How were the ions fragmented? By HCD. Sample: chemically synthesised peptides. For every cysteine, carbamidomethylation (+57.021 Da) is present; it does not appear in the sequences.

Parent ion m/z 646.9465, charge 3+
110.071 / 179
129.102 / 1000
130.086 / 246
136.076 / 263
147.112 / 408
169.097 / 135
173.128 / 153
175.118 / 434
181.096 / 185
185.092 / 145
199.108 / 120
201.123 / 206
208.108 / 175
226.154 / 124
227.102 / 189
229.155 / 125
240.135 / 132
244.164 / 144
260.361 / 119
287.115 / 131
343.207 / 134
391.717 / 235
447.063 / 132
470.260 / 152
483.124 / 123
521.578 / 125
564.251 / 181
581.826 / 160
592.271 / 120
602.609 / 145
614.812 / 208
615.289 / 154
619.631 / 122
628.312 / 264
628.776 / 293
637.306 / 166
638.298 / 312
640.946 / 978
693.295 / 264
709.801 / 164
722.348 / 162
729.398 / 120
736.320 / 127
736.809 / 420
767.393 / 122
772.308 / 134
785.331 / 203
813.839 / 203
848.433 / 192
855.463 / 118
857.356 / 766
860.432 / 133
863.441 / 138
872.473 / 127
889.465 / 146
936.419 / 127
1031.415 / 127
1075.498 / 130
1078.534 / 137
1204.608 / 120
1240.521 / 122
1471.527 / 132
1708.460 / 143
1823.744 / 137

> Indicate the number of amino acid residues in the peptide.
Residue count: 17.

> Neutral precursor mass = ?
Take the m/z, subtract 1.00728, multiply what remains by 3, and you get 1937.818 Da.

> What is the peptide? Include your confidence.
QPSGPSEESAEGYRCER
Match confidence: 0.99

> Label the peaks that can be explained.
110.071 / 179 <?>
129.102 / 1000 <?>
130.086 / 246 <?>
136.076 / 263 <imm. Y>
147.112 / 408 <?>
169.097 / 135 <?>
173.128 / 153 <?>
175.118 / 434 <y1+>
181.096 / 185 <?>
185.092 / 145 <?>
199.108 / 120 <?>
201.123 / 206 <?>
208.108 / 175 <b2-H2O+>
226.154 / 124 <?>
227.102 / 189 <?>
229.155 / 125 <?>
240.135 / 132 <?>
244.164 / 144 <?>
260.361 / 119 <?>
287.115 / 131 <?>
343.207 / 134 <?>
391.717 / 235 <?>
447.063 / 132 <?>
470.260 / 152 <?>
483.124 / 123 <?>
521.578 / 125 <?>
564.251 / 181 <y9++>
581.826 / 160 <?>
592.271 / 120 <?>
602.609 / 145 <?>
614.812 / 208 <?>
615.289 / 154 <?>
619.631 / 122 <?>
628.312 / 264 <?>
628.776 / 293 <y10++>
637.306 / 166 <?>
638.298 / 312 <?>
640.946 / 978 <parent-H2O+++>
693.295 / 264 <y11++>
709.801 / 164 <?>
722.348 / 162 <?>
729.398 / 120 <?>
736.320 / 127 <?>
736.809 / 420 <y12++>
767.393 / 122 <?>
772.308 / 134 <?>
785.331 / 203 <y13++>
813.839 / 203 <y14++>
848.433 / 192 <?>
855.463 / 118 <?>
857.356 / 766 <y15++>
860.432 / 133 <?>
863.441 / 138 <?>
872.473 / 127 <?>
889.465 / 146 <?>
936.419 / 127 <?>
1031.415 / 127 <?>
1075.498 / 130 <?>
1078.534 / 137 <?>
1204.608 / 120 <?>
1240.521 / 122 <?>
1471.527 / 132 <?>
1708.460 / 143 <?>
1823.744 / 137 <?>

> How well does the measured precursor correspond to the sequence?
A theoretical m/z of 646.9464 puts the error at +0.2 ppm.

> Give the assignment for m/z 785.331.
The m/z 785.331 peak is y13++, meaning the last 13 residues (PSEESAEGYRCER), charge 2+.

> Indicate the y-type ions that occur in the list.
y1, y9, y10, y11, y12, y13, y14 and y15.